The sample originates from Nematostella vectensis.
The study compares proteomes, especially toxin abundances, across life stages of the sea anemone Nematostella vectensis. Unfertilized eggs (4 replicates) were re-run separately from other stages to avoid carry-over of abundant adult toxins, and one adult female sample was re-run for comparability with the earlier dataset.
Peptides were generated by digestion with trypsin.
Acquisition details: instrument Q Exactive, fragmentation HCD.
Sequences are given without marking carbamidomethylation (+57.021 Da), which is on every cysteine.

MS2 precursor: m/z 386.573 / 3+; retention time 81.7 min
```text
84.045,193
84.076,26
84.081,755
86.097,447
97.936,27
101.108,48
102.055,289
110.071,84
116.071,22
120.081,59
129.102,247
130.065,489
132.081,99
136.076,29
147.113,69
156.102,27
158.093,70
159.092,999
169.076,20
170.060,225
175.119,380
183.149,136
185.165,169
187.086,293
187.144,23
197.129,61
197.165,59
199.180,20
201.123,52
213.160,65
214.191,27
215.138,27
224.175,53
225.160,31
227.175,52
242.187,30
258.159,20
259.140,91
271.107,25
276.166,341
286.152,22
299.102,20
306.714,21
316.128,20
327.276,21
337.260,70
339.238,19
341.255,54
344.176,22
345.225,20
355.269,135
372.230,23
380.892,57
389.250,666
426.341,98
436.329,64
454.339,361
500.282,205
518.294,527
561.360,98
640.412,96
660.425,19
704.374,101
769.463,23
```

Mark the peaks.
84.05 imm E-H2O, 84.08 imm K-NH3, 86.10 imm L/I, 101.11 a1, 102.06 imm E, 158.09 y1-NH3, 159.09 imm W, 175.12 y1, 185.17 internal-IV-CO, 187.14 internal-LT-CO, 197.13 internal-LT-H2O, 199.18 internal-LI-CO, 213.16 internal-IV, 214.19 a2, 215.14 internal-LT, 224.18 b2-H2O, 225.16 b2-NH3, 227.18 internal-LI, 242.19 b2, 258.16 y2-H2O, 259.14 y2-NH3, 276.17 y2, 316.13 internal-WE, 327.28 a3, 337.26 b3-H2O, 344.18 y5-NH3++, 355.27 b3, 389.25 y3, 426.34 a4, 436.33 b4-H2O, 454.34 b4, 500.28 y4-H2O, 518.29 y4, 640.41 b5, 704.37 y5, 769.46 b6

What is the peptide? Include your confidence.
1. KLIVWELTR (high)

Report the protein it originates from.
Small ribosomal subunit protein RACK1 (NEMVEDRAFT_v1g167953, A7S9A5), residues 39 to 47.

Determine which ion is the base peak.
The signal at m/z 159.092 is annotated imm W: the immonium ion of tryptophan.